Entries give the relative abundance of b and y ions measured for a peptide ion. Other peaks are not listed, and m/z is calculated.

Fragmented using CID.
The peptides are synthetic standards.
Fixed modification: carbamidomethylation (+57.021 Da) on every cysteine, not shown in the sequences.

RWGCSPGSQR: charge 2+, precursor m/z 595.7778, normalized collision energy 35
175.119[20.0%] = y1
400.209[10.0%] = b3
544.284[60.0%] = y5
560.240[40.0%] = b4
631.316[20.0%] = y6
647.272[80.0%] = b5
801.346[40.0%] = b7
848.368[50.0%] = y8
888.378[40.0%] = b8
1016.437[70.0%] = b9
1034.447[100.0%] = y9

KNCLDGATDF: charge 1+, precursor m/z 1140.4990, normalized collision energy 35
403.176[2.0%] = b3
453.198[2.0%] = y4
516.260[5.0%] = b4
625.246[2.0%] = y6
631.287[75.0%] = b5
688.308[3.0%] = b6
738.330[2.0%] = y7
759.345[27.0%] = b7
860.393[19.0%] = b8
898.361[6.0%] = y8
975.420[100.0%] = b9
1012.404[10.0%] = y9

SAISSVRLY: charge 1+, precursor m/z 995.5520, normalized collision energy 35
359.193[3.0%] = b4
446.225[2.0%] = b5
451.266[3.0%] = y3
545.293[4.0%] = b6
550.335[7.0%] = y4
637.367[7.0%] = y5
701.394[100.0%] = b7
724.399[6.0%] = y6
814.478[38.0%] = b8
837.483[4.0%] = y7
908.520[3.0%] = y8

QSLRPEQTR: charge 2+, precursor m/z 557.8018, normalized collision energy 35
175.119[9.2%] = y1
216.098[2.3%] = b2
276.167[4.6%] = y2
315.664[4.6%] = y5 2+
329.182[3.4%] = b3
393.714[4.6%] = y6 2+
404.225[39.1%] = y3
420.222[3.4%] = b7 2+
450.257[16.1%] = y7 2+
470.746[3.4%] = b8 2+
485.283[24.1%] = b4
493.773[10.3%] = y8 2+
533.268[9.2%] = y4
582.336[2.3%] = b5
630.321[100.0%] = y5
711.378[40.2%] = b6
786.422[2.3%] = y6
839.437[11.5%] = b7
940.485[19.5%] = b8
986.538[2.3%] = y8

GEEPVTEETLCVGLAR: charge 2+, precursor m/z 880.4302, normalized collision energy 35
359.240[4.0%] = y3
416.262[20.0%] = y4
512.235[5.0%] = b5
515.330[10.0%] = y5
613.283[4.0%] = b6
624.816[1.0%] = y11 2+
675.361[30.0%] = y6
722.877[100.0%] = y13 2+
742.325[11.0%] = b7
787.398[12.0%] = y14 2+
788.445[12.0%] = y7
871.368[13.0%] = b8
889.492[15.0%] = y8
972.416[6.0%] = b9
1018.535[23.0%] = y9
1085.500[15.0%] = b10
1147.578[14.0%] = y10
1245.530[5.0%] = b11
1248.625[24.0%] = y11
1344.599[13.0%] = b12
1347.694[2.0%] = y12
1401.620[3.0%] = b13
1444.746[6.0%] = y13
1514.704[4.0%] = b14
1585.741[3.0%] = b15

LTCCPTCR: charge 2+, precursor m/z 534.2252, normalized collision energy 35
175.119[2.0%] = y1
215.139[7.0%] = b2
335.150[3.0%] = y2
375.170[5.0%] = b3
427.159[100.0%] = y6 2+
436.197[2.0%] = y3
477.683[22.0%] = y7 2+
693.281[37.0%] = y5
853.311[34.0%] = y6
893.331[2.0%] = b7
954.359[3.0%] = y7

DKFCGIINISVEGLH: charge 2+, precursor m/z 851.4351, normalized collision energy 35
244.129[1.0%] = b2
269.161[2.0%] = y2
326.182[13.0%] = y3
391.198[12.0%] = b3
434.730[1.0%] = y8 2+
455.225[17.0%] = y4
531.276[1.0%] = b9 2+
551.228[10.0%] = b4
554.293[13.0%] = y5
574.792[2.0%] = b10 2+
576.325[1.0%] = y11 2+
608.250[4.0%] = b5
624.326[5.0%] = b11 2+
641.325[80.0%] = y6
656.340[3.0%] = y12 2+
688.848[2.0%] = b12 2+
717.358[6.0%] = b13 2+
721.334[44.0%] = b6
729.874[9.0%] = y13 2+
754.409[30.0%] = y7
773.900[8.0%] = b14 2+
793.922[50.0%] = y14 2+
834.418[70.0%] = b7
868.452[67.0%] = y8
948.461[15.0%] = b8
981.536[100.0%] = y9
1061.545[41.0%] = b9
1094.620[15.0%] = y10
1148.577[11.0%] = b10
1151.642[48.0%] = y11
1247.645[15.0%] = b11
1311.673[37.0%] = y12
1376.688[17.0%] = b12
1433.709[8.0%] = b13
1458.741[26.0%] = y13
1546.793[48.0%] = b14

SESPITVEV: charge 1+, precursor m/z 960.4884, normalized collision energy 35
304.114[1.2%] = b3
447.245[4.9%] = y4
514.251[9.8%] = b5
615.298[13.4%] = b6
657.382[34.2%] = y6
714.367[100.0%] = b7
744.414[18.3%] = y7
843.409[51.2%] = b8

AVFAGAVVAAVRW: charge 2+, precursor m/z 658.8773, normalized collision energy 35
205.097[4.0%] = y1
318.181[1.0%] = b3
361.198[12.0%] = y2
389.218[3.0%] = b4
460.267[8.0%] = y3
517.277[4.0%] = b6
531.304[12.0%] = y4
556.832[100.0%] = b12 2+
573.825[3.0%] = y11 2+
602.341[13.0%] = y5
616.345[9.0%] = b7
623.359[5.0%] = y12 2+
701.409[9.0%] = y6
715.414[8.0%] = b8
786.451[13.0%] = b9
800.478[4.0%] = y7
857.488[10.0%] = b10
871.515[1.0%] = y8
928.536[4.0%] = y9
956.556[13.0%] = b11
999.573[2.0%] = y10
1112.657[25.0%] = b12

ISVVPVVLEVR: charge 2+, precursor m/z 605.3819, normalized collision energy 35
201.123[1.0%] = b2
274.187[2.0%] = y2
300.192[8.0%] = b3
399.260[25.0%] = b4
403.230[3.0%] = y3
406.255[7.0%] = y7 2+
455.790[4.0%] = y8 2+
516.314[3.0%] = y4
615.382[2.0%] = y5
694.450[2.0%] = b7
714.451[1.0%] = y6
807.534[2.0%] = b8
811.504[100.0%] = y7
910.572[10.0%] = y8
936.576[1.0%] = b9
1009.640[7.0%] = y9
1096.672[1.0%] = y10

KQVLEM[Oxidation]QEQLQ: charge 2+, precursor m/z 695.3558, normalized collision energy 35
257.161[2.0%] = b2
260.160[23.0%] = y2
356.229[14.0%] = b3
388.219[8.0%] = y3
469.313[35.0%] = b4
501.750[4.0%] = b8 2+
517.262[5.0%] = y4
565.779[32.0%] = b9 2+
598.356[39.0%] = b5
622.321[96.0%] = b10 2+
645.320[13.0%] = y5
745.391[17.0%] = b6
792.356[27.0%] = y6
873.450[17.0%] = b7
921.398[25.0%] = y7
1002.492[37.0%] = b8
1034.482[23.0%] = y8
1130.551[71.0%] = b9
1133.551[9.0%] = y9
1243.635[100.0%] = b10